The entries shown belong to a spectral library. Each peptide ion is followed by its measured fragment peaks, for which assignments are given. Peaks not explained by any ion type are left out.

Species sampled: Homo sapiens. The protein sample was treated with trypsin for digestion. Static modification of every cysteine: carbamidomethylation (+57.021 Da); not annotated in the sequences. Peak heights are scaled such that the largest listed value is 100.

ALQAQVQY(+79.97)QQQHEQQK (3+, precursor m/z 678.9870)
313.186=13 b3
384.221=62 b4
386.203=14 y3-NH3
512.286=10 b5
518.245=12 y8-H2O^2+
527.254=13 y8^2+
648.770=23 y9^2+
703.797=18 y10-H2O^2+
712.795=14 y10^2+
762.330=26 y11^2+
817.854=27 y12-NH3^2+
826.363=27 y12^2+
826.867=44 y12^2+ 13C
852.872=24 y13-H2O^2+
861.887=100 y13^2+
917.393=11 y14-NH3^2+
925.447=11 y7
925.916=36 y14^2+
Conf.: near certain